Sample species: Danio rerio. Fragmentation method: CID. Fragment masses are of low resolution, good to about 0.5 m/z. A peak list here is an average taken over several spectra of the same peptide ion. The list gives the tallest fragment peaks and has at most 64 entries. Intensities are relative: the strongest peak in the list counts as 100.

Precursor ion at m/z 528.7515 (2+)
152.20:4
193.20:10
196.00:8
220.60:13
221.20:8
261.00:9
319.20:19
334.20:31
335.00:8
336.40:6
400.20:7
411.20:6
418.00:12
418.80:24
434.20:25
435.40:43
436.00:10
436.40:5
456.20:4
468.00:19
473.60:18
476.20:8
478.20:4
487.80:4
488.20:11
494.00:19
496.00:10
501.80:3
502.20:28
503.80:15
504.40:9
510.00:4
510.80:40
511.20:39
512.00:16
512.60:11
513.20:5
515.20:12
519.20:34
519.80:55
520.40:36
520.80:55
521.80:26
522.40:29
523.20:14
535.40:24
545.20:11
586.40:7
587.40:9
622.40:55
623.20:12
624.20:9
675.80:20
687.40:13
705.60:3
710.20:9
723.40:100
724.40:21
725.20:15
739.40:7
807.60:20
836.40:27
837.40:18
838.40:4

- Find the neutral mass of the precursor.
  1055.488 Da = 2 × (m/z − 1.00728).

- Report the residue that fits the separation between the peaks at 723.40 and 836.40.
  Between the peaks lies a gap of 113.00, matching leucine or isoleucine (L/I), for which the residue mass is 113.08.

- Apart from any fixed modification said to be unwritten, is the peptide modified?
  No modification to report.

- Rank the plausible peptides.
  GYITSTDGSR
Reliability: 99%

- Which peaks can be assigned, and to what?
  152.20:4 ?
193.20:10 a2+
196.00:8 ?
220.60:13 ?
221.20:8 b2+
261.00:9 ?
319.20:19 y3+
334.20:31 b3+
335.00:8 ?
336.40:6 ?
400.20:7 ?
411.20:6 ?
418.00:12 ?
418.80:24 y8++
434.20:25 y4+
435.40:43 b4+
436.00:10 ?
436.40:5 ?
456.20:4 ?
468.00:19 ?
473.60:18 ?
476.20:8 ?
478.20:4 ?
487.80:4 ?
488.20:11 ?
494.00:19 ?
496.00:10 ?
501.80:3 ?
502.20:28 ?
503.80:15 ?
504.40:9 b5-H2O+
510.00:4 ?
510.80:40 ?
511.20:39 ?
512.00:16 ?
512.60:11 ?
513.20:5 ?
515.20:12 ?
519.20:34 ?
519.80:55 parent-H2O++
520.40:36 ?
520.80:55 ?
521.80:26 ?
522.40:29 b5+
523.20:14 ?
535.40:24 y5+
545.20:11 ?
586.40:7 ?
587.40:9 ?
622.40:55 y6+
623.20:12 ?
624.20:9 ?
675.80:20 ?
687.40:13 ?
705.60:3 ?
710.20:9 ?
723.40:100 y7+
724.40:21 y7+ 13C
725.20:15 ?
739.40:7 ?
807.60:20 ?
836.40:27 y8+
837.40:18 y8+ 13C
838.40:4 ?

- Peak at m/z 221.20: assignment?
  At m/z 221.20: b2+, corresponding to the first 2 residues (GY), charge 1+.

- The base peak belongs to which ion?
  m/z 723.40 corresponds to y7+, i.e. the last 7 residues (TSTDGSR), charge 1+.

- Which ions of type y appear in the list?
  y3, y4, y5, y6, y7 and y8.